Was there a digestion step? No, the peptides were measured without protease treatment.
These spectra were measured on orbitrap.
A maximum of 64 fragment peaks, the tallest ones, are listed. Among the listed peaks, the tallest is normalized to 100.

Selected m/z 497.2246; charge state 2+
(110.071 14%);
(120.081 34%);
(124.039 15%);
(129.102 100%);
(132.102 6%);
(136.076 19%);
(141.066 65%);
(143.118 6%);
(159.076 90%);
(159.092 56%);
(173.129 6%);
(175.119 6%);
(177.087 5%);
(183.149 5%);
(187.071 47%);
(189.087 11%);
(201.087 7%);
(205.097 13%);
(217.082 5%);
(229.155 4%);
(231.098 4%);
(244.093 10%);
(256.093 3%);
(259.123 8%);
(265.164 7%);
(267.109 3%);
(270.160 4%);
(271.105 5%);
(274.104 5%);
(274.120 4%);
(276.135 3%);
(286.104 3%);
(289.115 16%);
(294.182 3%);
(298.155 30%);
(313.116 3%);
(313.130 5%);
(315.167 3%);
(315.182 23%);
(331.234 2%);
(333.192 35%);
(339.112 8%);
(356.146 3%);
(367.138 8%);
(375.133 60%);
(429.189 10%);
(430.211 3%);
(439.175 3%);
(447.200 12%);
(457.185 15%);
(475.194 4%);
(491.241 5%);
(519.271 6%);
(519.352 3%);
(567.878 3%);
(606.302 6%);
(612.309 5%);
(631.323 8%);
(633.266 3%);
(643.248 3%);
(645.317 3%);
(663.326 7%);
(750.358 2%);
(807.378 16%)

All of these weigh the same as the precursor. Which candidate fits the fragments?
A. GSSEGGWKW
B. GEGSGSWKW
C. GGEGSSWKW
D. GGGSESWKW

B, i.e. GEGSGSWKW. Ion matches (b and y): 3 for A, 9 for B, 6 for C and 4 for D.

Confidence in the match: 99%
Peaks accounted for:
y1+	205.097
y2+	333.192
y3+	519.271
y4+	606.302
y5+	663.326
y6+	750.358
y7+	807.378
b2+	187.071
b3+	244.093
y2-H2O+	315.182
y5-H2O+	645.317
b4-H2O+	313.116
b7-H2O+	643.248
a2+	159.076
internal-EGS-H2O	256.093
internal-EGS	274.104
internal-GSGS	289.115
Imm-W	159.092